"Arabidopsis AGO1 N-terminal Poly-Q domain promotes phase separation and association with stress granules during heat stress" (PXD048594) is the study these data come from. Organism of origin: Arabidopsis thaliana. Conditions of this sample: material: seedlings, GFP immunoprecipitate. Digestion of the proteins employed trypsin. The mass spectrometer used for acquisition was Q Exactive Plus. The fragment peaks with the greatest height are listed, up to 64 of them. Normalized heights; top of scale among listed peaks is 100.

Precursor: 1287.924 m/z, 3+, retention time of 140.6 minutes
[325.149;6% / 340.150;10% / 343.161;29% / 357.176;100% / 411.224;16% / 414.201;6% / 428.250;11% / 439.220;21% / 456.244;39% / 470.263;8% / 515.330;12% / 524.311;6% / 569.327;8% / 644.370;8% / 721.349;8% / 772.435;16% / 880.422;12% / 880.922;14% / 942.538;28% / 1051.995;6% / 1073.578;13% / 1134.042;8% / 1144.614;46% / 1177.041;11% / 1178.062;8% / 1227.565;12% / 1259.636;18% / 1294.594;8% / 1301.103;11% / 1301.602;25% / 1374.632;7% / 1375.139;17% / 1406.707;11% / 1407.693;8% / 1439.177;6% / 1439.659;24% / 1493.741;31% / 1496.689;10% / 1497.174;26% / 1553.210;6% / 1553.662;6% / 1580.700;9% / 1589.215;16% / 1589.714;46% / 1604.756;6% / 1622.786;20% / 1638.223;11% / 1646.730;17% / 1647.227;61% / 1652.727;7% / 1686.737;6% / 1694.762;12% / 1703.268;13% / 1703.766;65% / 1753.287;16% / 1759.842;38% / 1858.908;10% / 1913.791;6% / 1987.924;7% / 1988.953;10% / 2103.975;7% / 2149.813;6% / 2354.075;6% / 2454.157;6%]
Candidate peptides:
- LNEVLDGQDEFFTSYDEVHESFDAMGLQENLLR with an M+1 precursor (prob. 0.75)
- LNEVLDGQ(deam)DEFFTSYDEVHESFDAMGLQENLLR (prob. 0.10)
Either deamidation, or the instrument picked a heavier isotope.
Precursor neutral mass: 3860.750 Da (M+1 peak)
Marked peaks for the leading candidate: int(NEV-H2O) = 325.149, b3-NH3 = 340.150, int(NEV) = 343.161, b3 = 357.176, int(LDGQ) = 414.201, a4 = 428.250, b4-NH3 = 439.220, b4 = 456.244, int(ENLL) = 470.263, y4 = 515.330, b5 = 569.327, y5 = 644.370, y6 = 772.435, y15(2+) = 880.422, y15(2+) isotope = 880.922, y8 = 942.538, y18(2+) = 1051.995, y9 = 1073.578, y10 = 1144.614, y20(2+) = 1177.041, y21(2+) = 1227.565, y11 = 1259.636, y22(2+) = 1301.103, y22(2+) isotope = 1301.602, y23(2+) = 1374.632, y23(2+) isotope = 1375.139, y12 = 1406.707, y13 = 1493.741, y27-NH3(2+) = 1580.700, y27(2+) = 1589.215, y27(2+) isotope = 1589.714, y14-H2O = 1604.756, y14 = 1622.786, y28-NH3(2+) = 1638.223, y28(2+) = 1646.730, y28(2+) isotope = 1647.227, y29-NH3(2+) = 1694.762, y29(2+) = 1703.268, y29(2+) isotope = 1703.766, y15 = 1759.842, y16 = 1858.908